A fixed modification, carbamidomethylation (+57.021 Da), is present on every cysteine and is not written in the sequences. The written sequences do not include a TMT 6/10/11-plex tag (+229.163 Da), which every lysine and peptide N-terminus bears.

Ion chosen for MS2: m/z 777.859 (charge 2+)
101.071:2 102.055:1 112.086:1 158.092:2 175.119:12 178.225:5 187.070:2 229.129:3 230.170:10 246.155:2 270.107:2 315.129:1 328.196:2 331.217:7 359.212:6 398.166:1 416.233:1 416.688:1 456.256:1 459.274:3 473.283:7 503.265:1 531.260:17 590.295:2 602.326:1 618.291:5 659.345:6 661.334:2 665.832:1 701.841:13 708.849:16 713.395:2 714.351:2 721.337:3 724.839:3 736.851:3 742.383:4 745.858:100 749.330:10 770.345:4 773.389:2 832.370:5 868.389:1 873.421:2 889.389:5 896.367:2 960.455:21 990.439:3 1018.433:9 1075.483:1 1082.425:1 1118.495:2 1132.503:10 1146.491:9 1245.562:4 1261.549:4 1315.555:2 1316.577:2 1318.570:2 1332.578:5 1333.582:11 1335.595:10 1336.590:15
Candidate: EGDSMM[Oxidation]GEQVAR [strong, 90%] / EGDSM[Oxidation]MGEQVAR [very weak, 5%]
Molecular formula: C58[13C]4H104N17[15N]O24S2; Bond coverage: 10 of 11; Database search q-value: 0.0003; From protein: Prostaglandin reductase 1 (Ptgr1, P97584); Organism: Rattus norvegicus; Observed mass: 1553.703 Da; Order not fixed by the main ion series: Q9-V10
Fragment assignments under the best match:
101.071 2 imm(Q)
102.055 1 imm(E)
112.086 1 imm(R-NH3)
158.092 2 y1-NH3
175.119 12 y1
178.225 5 none
187.070 2 none
229.129 3 y2-NH3
230.170 10 whole tag
246.155 2 y2
270.107 2 none
315.129 1 int(GEQ)
328.196 2 y3-NH3
331.217 7 a1
359.212 6 b1
398.166 1 none
416.233 1 b2
416.688 1 none
456.256 1 y4-NH3
459.274 3 none
473.283 7 y4
503.265 1 a3
531.260 17 b3
590.295 2 a4
602.326 1 y5
618.291 5 b4
659.345 6 y6
661.334 2 none
665.832 1 none
701.841 13 none
708.849 16 none
713.395 2 none
714.351 2 none
721.337 3 a5
724.839 3 none
736.851 3 none
742.383 4 y7-CH4SO
745.858 100 precursor-CH4SO^2+
749.330 10 b5
770.345 4 none
773.389 2 none
832.370 5 b6-CH4SO
868.389 1 none
873.421 2 y8-CH4SO
889.389 5 b7-CH4SO
896.367 2 b6
960.455 21 y9-CH4SO
990.439 3 none
1018.433 9 b8-CH4SO
1075.483 1 y10-CH4SO
1082.425 1 b8
1118.495 2 none
1132.503 10 y11-CH4SO
1146.491 9 b9-CH4SO
1245.562 4 b10-CH4SO
1261.549 4 none
1315.555 2 none
1316.577 2 none
1318.570 2 none
1332.578 5 none
1333.582 11 none
1335.595 10 none
1336.590 15 none

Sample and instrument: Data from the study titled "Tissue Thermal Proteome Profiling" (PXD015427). The biological material was derived from Rattus norvegicus. The proteins had been digested by trypsin. The peptide ions were fragmented by HCD; the mass spectrometer was Q Exactive.